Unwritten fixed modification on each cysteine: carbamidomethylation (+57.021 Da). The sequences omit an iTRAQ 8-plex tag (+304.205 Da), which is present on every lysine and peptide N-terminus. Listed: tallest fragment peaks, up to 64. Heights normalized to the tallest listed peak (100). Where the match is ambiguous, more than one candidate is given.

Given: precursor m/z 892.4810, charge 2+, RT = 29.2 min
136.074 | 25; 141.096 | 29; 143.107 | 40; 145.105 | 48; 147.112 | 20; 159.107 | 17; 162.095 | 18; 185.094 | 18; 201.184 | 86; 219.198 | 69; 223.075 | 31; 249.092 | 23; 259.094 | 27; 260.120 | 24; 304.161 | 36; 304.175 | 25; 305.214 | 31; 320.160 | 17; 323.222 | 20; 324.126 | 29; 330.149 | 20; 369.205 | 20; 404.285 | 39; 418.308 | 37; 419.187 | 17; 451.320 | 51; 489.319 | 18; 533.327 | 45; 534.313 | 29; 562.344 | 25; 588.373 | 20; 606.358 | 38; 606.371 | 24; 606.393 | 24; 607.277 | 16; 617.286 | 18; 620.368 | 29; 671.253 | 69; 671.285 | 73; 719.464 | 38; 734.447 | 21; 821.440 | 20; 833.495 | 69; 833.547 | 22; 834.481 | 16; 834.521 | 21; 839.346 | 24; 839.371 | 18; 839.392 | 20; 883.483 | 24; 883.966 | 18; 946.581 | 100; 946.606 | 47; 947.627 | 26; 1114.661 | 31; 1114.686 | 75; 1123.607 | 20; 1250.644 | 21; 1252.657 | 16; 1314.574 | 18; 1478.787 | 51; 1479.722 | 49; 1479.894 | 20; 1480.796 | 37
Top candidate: unassigned

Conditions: Taxonomy: Arachis hypogaea. Sample details: run type: fraction series; material: shell; extract: high-pH reversed-phase peptide fraction; itraq channels: mixed treatment conditions. Digestion of the proteins employed trypsin. Data were collected on TripleTOF 5600.